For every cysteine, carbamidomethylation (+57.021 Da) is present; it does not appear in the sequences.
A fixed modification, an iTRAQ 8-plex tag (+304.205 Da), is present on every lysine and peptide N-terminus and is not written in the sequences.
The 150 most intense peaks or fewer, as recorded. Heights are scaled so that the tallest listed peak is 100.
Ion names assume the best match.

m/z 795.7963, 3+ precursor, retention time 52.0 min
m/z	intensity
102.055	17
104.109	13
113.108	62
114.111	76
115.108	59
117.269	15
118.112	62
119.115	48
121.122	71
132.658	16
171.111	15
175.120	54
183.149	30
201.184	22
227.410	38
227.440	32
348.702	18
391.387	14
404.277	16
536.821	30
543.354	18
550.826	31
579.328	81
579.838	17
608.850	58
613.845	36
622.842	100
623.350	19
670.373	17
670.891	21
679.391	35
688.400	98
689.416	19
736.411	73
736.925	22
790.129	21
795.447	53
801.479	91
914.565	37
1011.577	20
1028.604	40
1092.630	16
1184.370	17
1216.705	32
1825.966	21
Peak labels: 175.12 -> y1+, 688.40 -> y6+, 801.48 -> y7+, 914.57 -> y8+, 1028.60 -> y9+, 1825.97 -> y17+, 404.28 -> b1+, 550.83 -> b7++, 579.33 -> b8++, 622.84 -> b9++, 679.39 -> b10++, 736.41 -> b11++, 1011.58 -> y9-NH3+, 543.35 -> b2-NH3+, 613.85 -> b9-H2O++, 670.37 -> b10-H2O++, 790.13 -> parent-NH3+++, 171.11 -> LG internal, 102.06 -> immonium E, 113.11 -> reporter, 114.11 -> reporter, 115.11 -> reporter, 118.11 -> reporter, 119.12 -> reporter, 121.12 -> reporter
Call: VRPLNSEGSLNLLGLETIR - almost certain
Monoisotopic mass: 2384.3694 Da | Precursor mass error: -1.0 ppm | Bonds covered: 10 of 18 | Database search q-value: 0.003 | Observed mass: 2384.367 Da

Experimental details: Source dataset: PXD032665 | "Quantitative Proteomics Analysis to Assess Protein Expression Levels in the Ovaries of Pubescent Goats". The material is from Capra hircus. Conditions of this sample: strain: Anhui white goat; material: ovary; itraq mix: prepubertal and pubertal ovaries. Digestion of the proteins employed trypsin. MS/MS acquired on Q Exactive HF.